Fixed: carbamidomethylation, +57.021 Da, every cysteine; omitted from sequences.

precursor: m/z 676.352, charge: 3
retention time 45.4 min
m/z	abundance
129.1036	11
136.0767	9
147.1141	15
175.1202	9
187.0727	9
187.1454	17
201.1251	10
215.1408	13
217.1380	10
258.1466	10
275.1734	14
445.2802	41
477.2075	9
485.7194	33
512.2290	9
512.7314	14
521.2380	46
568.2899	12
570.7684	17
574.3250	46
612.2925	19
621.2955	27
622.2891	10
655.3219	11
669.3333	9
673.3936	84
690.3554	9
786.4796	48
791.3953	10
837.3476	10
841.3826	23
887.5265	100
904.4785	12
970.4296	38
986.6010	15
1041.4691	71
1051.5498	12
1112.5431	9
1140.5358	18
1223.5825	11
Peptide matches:
- GQRPESGEEAVTLVEGLQK	0.99
Modified residues: none
Elemental formula: C85H143N25O32
Theoretical neutral mass: 2026.0331 Da
Intensity explained: 87%
Protein match: Zinc finger protein 202 (ZNF202, O95125)
Location: 108-126
Protein's organism: Homo sapiens
Neutral mass: 2026.034 Da
Stretches of unproven order: G1-E5, G7-E8, G16-L17
Labelled peaks: y1 +K 147.1141 | y2 +Q 275.1734 | y4 +GL 445.2802 | y5 +E 574.3250 | y6 +V 673.3936 | y7 +L 786.4796 | y8 +T 887.5265 | y9 +V 986.6010 | b5 568.2899 | b6 +S 655.3219 | b8 +GE 841.3826 | b9 +E 970.4296 | b9++ 485.7194 | b10 +A 1041.4691 | b10++ 521.2380 | b11 +V 1140.5358 | b11++ 570.7684 | b12++ +T 621.2955 | y1-H2O 129.1036 | y2-NH3 258.1466 | b9-NH3++ 477.2075 | b10-H2O++ 512.2290 | b12-H2O 1223.5825 | b12-H2O++ 612.2925 | a11 1112.5431 | int GE 187.0727 | int TL-CO 187.1454 | int VT 201.1251 | int TL 215.1408

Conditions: The material is from Homo sapiens. Enzyme used for proteolysis: trypsin. Fragmented using HCD.